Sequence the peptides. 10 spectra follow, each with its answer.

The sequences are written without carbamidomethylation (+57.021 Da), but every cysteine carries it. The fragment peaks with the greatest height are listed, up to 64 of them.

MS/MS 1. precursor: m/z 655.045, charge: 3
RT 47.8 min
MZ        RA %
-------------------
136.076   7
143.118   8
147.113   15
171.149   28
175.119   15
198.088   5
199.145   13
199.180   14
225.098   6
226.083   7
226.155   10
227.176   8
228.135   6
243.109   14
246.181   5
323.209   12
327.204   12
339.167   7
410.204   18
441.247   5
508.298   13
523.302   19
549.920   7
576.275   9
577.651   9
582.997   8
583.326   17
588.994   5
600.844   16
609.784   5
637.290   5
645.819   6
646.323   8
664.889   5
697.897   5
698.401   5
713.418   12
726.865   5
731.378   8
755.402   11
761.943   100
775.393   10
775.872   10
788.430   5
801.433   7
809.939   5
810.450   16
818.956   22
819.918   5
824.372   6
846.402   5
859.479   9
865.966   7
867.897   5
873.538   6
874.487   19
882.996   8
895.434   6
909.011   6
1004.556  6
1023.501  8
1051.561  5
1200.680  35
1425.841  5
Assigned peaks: 147.11 (y1); 246.18 (y2); 1004.56 (y9); 1200.68 (y11); 600.84 (y11^2); 664.89 (y12^2); 1425.84 (y13); 713.42 (y13^2); 761.94 (y14^2); 883.00 (y16^2); 199.15 (b2); 327.20 (b3); 441.25 (b4); 859.48 (b16^2); 909.01 (b17^2); 810.45 (y15-NH3^2); 874.49 (y16-NH3^2); 171.15 (a2); 226.16 (int PK); 228.14 (int VQ); 243.11 (int QN); 323.21 (int PPK)
Leading candidate: VVQNPPKPVMTTRPTAVK - 0.99
Elemental formula: C87H151N25O24S
Calculated mass: 1962.1085 Da
Intensity explained: 51%
Organism: Homo sapiens
Precursor neutral mass: 1962.113 Da

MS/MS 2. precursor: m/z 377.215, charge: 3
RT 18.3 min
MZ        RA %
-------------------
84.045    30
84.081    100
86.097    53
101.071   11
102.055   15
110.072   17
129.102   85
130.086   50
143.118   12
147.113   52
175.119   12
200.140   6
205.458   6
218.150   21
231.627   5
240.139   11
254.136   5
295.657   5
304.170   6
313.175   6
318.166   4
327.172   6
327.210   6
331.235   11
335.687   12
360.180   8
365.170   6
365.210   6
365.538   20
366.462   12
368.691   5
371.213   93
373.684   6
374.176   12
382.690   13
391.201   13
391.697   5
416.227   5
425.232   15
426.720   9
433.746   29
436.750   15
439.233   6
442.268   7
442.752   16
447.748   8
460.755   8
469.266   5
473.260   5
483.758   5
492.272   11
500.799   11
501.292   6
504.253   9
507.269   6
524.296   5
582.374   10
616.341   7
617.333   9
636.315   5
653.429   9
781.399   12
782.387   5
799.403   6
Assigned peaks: 147.11 (y1); 218.15 (y2); 331.24 (y3); 436.75 (y7^2); 500.80 (y8^2); 799.40 (b6); 492.27 (b8^2); 129.10 (y1-H2O); 130.09 (y1-NH3); 200.14 (y2-H2O); 442.27 (y4-NH3); 240.14 (b2-H2O); 524.30 (b4-H2O); 327.17 (b5-H2O^2); 781.40 (b6-H2O); 782.39 (b6-NH3); 391.20 (b6-H2O^2); 391.70 (b6-NH3^2); 447.75 (b7-H2O^2); 483.76 (b8-NH3^2); 102.06 (a1); 371.21 (p-H2O^3); 84.05 (imm(E-H2O)); 84.08 (imm(K-NH3)); 86.10 (imm(L/I)); 101.07 (imm(Q))
Leading candidate: EKRQEQIAK - 0.99
Elemental formula: C47H84N16O16
Calculated mass: 1128.6251 Da
Intensity explained: 65%
Organism: Homo sapiens
Precursor neutral mass: 1128.623 Da

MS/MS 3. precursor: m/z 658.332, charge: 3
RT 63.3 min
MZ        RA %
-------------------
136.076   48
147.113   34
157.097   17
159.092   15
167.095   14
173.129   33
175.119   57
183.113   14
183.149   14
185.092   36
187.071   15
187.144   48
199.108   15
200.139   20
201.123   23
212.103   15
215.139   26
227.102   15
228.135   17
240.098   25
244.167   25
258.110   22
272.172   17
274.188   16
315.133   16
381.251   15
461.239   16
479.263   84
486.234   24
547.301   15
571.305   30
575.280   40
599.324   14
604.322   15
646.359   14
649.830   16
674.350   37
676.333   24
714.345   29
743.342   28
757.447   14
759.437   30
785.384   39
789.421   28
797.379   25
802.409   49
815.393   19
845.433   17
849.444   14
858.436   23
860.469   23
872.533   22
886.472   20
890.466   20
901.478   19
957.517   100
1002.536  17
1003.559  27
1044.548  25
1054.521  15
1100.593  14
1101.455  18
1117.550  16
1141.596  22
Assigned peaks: 147.11 (y1); 461.24 (y4); 575.28 (y5); 674.35 (y6); 802.41 (y7); 901.48 (y8); 1002.54 (y9); 1117.55 (y10); 858.44 (y16^2); 258.11 (b2); 743.34 (b7); 785.38 (y7-NH3); 240.10 (b2-H2O); 315.13 (int GQE); 486.23 (int PPGYA); 599.32 (int PPGYAI); 136.08 (imm(Y))
Leading candidate: EQPPGYAIDTVQVNGQEK - 0.90
Elemental formula: C85H133N23O31
Calculated mass: 1971.9538 Da
Intensity explained: 29%
Organism: Homo sapiens
Precursor neutral mass: 1971.974 Da

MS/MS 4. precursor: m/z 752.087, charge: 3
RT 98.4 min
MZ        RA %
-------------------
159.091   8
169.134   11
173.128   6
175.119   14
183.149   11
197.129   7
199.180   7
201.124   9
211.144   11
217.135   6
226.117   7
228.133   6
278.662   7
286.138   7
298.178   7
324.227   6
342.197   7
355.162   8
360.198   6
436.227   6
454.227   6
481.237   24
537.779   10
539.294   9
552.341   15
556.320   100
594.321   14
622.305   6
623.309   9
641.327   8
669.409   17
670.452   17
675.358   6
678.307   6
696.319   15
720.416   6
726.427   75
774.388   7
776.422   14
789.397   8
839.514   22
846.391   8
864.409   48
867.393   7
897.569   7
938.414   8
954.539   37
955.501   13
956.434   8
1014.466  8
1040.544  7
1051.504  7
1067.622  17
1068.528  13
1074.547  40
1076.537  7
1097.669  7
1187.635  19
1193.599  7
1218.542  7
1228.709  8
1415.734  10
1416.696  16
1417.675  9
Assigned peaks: 175.12 (y1); 360.20 (y3); 556.32 (y5); 278.66 (y5^2); 669.41 (y6); 726.43 (y7); 839.51 (y8); 954.54 (y9); 1067.62 (y10); 696.32 (b7); 864.41 (b9); 1074.55 (b11); 1187.64 (b12); 1415.73 (b14); 539.29 (y5-NH3); 678.31 (b7-H2O); 846.39 (b9-H2O); 286.14 (a3); 169.13 (int PV-CO); 183.15 (int PL-CO); 197.13 (int PV); 211.14 (int PL); 324.23 (int PLL); 552.34 (int PLLLD)
Leading candidate: TPDSPPTPAPLLLDLGIPVGQR - 0.98
Elemental formula: C102H168N26O31
Calculated mass: 2253.2369 Da
Intensity explained: 60%
Organism: Homo sapiens
Precursor neutral mass: 2253.239 Da

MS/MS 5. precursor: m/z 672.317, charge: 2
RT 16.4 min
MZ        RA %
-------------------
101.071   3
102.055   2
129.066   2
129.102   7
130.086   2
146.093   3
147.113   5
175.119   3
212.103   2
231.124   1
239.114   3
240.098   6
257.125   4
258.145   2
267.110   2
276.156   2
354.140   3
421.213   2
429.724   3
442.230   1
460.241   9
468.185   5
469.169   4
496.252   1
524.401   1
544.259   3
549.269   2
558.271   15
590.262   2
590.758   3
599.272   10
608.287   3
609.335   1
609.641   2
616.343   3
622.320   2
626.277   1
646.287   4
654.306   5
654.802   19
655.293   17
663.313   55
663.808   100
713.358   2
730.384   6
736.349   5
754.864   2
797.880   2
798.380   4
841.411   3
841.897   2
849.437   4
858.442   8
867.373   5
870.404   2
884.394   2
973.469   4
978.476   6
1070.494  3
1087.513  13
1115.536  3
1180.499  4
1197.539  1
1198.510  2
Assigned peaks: 147.11 (y1); 276.16 (y2); 460.24 (y4); 616.34 (y5); 730.38 (y6); 858.44 (y7); 429.72 (y7^2); 973.47 (y8); 1087.51 (y9); 544.26 (y9^2); 608.29 (y10^2); 257.13 (b2); 884.39 (b7); 599.27 (b10^2); 129.10 (y1-H2O); 130.09 (y1-NH3); 258.15 (y2-H2O); 442.23 (y4-H2O); 713.36 (y6-NH3); 841.41 (y7-NH3); 421.21 (y7-NH3^2); 1070.49 (y9-NH3); 239.11 (b2-H2O); 240.10 (b2-NH3); 354.14 (b3-NH3); 468.19 (b4-H2O); 469.17 (b4-NH3); 867.37 (b7-NH3); 1180.50 (b10-NH3); 590.26 (b10-H2O^2); 590.76 (b10-NH3^2); 101.07 (a1); 663.31 (p-H2O^2); 663.81 (p-NH3^2); 102.06 (imm(E))
Leading candidate: QQNDQNRPSEK - 0.99
Elemental formula: C52H86N20O22
Calculated mass: 1342.6226 Da
Intensity explained: 71%
Organism: Homo sapiens
Precursor neutral mass: 1342.619 Da

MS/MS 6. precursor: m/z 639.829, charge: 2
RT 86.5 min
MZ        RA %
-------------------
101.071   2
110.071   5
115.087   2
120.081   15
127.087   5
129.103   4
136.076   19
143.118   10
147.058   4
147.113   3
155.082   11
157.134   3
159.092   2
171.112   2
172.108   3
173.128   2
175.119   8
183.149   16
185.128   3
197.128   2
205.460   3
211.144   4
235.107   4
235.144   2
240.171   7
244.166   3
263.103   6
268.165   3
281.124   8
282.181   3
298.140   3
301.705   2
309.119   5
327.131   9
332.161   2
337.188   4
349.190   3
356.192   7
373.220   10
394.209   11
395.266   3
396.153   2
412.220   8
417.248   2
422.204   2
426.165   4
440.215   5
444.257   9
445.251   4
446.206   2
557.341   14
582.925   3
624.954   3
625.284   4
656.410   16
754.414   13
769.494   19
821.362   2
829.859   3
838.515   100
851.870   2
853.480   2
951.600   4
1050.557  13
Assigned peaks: 147.11 (y1); 754.41 (y6); 853.48 (y7); 263.10 (b2); 426.17 (b3); 129.10 (y1-H2O); 235.11 (a2); 120.08 (imm(F)); 136.08 (imm(Y))
Leading candidate: FDYVPSFLYK - 0.90
Elemental formula: C65H87N11O16
Calculated mass: 1277.6332 Da
Intensity explained: 15%
Organism: Homo sapiens
Precursor neutral mass: 1277.643 Da

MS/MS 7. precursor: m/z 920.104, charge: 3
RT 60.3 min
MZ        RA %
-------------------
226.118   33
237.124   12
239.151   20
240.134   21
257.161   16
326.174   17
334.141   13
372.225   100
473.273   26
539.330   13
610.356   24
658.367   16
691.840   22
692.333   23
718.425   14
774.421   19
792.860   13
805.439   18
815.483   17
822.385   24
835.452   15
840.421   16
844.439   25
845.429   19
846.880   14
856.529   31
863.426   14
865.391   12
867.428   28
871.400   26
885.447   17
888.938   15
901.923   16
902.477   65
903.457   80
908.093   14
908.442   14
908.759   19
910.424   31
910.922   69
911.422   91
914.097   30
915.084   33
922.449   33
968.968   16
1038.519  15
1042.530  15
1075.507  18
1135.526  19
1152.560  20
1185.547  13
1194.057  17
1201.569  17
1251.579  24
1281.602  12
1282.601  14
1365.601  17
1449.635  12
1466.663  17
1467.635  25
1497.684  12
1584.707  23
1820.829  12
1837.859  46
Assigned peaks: 372.23 (y3); 473.27 (y4); 844.44 (y7); 1038.52 (y9); 1152.56 (y10); 1281.60 (y11); 1497.68 (y13); 1584.71 (y14); 792.86 (y14^2); 1837.86 (y17); 968.97 (y18^2); 1135.53 (y21^2); 1251.58 (y23^2); 257.16 (b2); 822.39 (b7); 1194.06 (b22^2); 1820.83 (y17-NH3); 910.42 (y17-H2O^2); 910.92 (y17-NH3^2); 239.15 (b2-H2O); 240.13 (b2-NH3); 903.46 (b8-H2O); 1185.55 (b22-NH3^2); 914.10 (p-H2O^3); 226.12 (int PQ); 326.17 (int EVP); 334.14 (int GFE); 911.42 (y17-NH3^2+i); 1282.60 (y11+i)
Leading candidate: KQTMGFEVPGVSSEENGHSFHTPQK - 0.99
Elemental formula: C119H180N34O40S
Calculated mass: 2757.2817 Da
Intensity explained: 55%
Organism: Homo sapiens
Precursor neutral mass: 2757.290 Da

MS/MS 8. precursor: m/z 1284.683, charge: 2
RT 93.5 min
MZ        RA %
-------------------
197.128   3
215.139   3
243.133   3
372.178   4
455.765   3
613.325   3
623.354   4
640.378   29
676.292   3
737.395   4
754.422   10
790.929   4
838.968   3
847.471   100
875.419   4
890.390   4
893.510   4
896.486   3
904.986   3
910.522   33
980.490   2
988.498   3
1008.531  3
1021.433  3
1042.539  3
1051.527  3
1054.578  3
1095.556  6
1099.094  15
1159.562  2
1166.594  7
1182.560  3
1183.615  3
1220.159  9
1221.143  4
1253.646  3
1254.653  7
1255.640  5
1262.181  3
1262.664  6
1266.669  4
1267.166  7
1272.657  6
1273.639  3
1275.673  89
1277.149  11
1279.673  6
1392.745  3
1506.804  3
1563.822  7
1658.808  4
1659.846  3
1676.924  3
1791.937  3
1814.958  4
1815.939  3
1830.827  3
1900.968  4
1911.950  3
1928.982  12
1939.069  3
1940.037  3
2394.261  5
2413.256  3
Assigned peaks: 640.38 (y6); 754.42 (y7); 910.52 (y8); 1183.62 (y11); 790.93 (y15^2); 847.47 (y16^2); 904.99 (y17^2); 1042.54 (y19^2); 1099.09 (y20^2); 1220.16 (y22^2); 243.13 (b2); 372.18 (b3); 613.33 (b5); 875.42 (b7); 988.50 (b8); 1159.56 (b10); 1272.66 (b11); 1658.81 (b15); 1814.96 (b16); 1928.98 (b17); 2394.26 (b22); 623.35 (y6-NH3); 737.40 (y7-NH3); 893.51 (y8-NH3); 1008.53 (y9-NH3); 1095.56 (y10-NH3); 1166.59 (y11-NH3); 1279.67 (y12-NH3); 1392.75 (y13-NH3); 1506.80 (y14-NH3); 1563.82 (y15-NH3); 1676.92 (y16-NH3); 838.97 (y16-NH3^2); 1791.94 (y17-NH3); 896.49 (y17-NH3^2); 1254.65 (b11-H2O); 1255.64 (b11-NH3); 1911.95 (b17-NH3); 215.14 (a2); 1900.97 (a17); 1275.67 (p-H2O^2)
Leading candidate: ELELQFDLGNLLASDRNPPTGLR - 0.99
Elemental formula: C112H182N32O37
Calculated mass: 2567.3344 Da
Intensity explained: 84%
Organism: Homo sapiens
Precursor neutral mass: 2567.351 Da

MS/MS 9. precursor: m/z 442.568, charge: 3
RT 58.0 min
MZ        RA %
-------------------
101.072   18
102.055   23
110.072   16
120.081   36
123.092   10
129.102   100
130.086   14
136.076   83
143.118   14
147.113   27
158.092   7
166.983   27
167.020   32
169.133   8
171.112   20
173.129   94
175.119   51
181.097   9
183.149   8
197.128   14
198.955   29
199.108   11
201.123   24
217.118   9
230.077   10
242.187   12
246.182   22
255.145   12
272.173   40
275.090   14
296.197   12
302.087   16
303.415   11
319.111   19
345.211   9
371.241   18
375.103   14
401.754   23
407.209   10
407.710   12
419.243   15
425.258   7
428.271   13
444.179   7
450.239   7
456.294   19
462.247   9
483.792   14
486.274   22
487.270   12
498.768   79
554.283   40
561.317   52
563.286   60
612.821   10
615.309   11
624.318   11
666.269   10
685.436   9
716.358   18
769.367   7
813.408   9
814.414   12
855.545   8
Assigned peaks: 175.12 (y1); 450.24 (y6^2); 498.77 (y7^2); 563.29 (y8^2); 612.82 (y9^2); 201.12 (b2); 158.09 (y1-NH3); 769.37 (y5-NH3); 554.28 (y8-H2O^2); 173.13 (a2); 102.06 (imm(E)); 136.08 (imm(Y))
Leading candidate: TVEPLEYYRR - 0.99
Elemental formula: C60H92N16O18
Calculated mass: 1324.6776 Da
Intensity explained: 35%
Organism: Homo sapiens
Precursor neutral mass: 1324.682 Da

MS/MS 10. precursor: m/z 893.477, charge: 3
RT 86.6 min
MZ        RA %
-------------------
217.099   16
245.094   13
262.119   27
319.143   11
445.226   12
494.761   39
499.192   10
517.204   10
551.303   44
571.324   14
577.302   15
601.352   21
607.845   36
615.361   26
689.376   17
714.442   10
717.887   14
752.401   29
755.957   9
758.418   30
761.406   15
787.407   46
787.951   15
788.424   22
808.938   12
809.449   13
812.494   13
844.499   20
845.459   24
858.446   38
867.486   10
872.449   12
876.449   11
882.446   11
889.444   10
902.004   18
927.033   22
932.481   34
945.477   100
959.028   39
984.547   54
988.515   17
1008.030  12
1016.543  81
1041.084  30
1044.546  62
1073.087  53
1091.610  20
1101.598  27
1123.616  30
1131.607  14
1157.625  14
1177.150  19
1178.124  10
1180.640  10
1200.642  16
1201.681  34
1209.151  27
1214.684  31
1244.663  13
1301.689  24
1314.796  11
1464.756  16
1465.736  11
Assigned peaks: 615.36 (y5); 787.41 (y7); 858.45 (y8); 945.48 (y9); 1044.55 (y10); 1157.63 (y11); 1244.66 (y12); 1301.69 (y13); 1464.76 (y14); 577.30 (b4); 889.44 (b7); 445.23 (b7^2); 988.52 (b8); 494.76 (b8^2); 1101.60 (b9); 551.30 (b9^2); 1214.68 (b10); 607.85 (b10^2); 689.38 (b11^2); 717.89 (b12^2); 761.41 (b13^2); 867.49 (b15^2); 752.40 (b13-H2O^2); 808.94 (b14-H2O^2)
Leading candidate: RHPWPTNVLLYGSLVSAGDALQQR - 0.99
Elemental formula: C120H188N36O34
Calculated mass: 2677.4089 Da
Intensity explained: 44%
Organism: Homo sapiens
Precursor neutral mass: 2677.409 Da

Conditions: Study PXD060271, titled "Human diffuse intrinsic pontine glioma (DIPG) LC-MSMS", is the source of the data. This one is from Homo sapiens. Conditions of this sample: material: cells; extract: anti-Flag immunoprecipitation. Enzyme: trypsin. Instrument used: Q Exactive HF. Fragmentation used: HCD.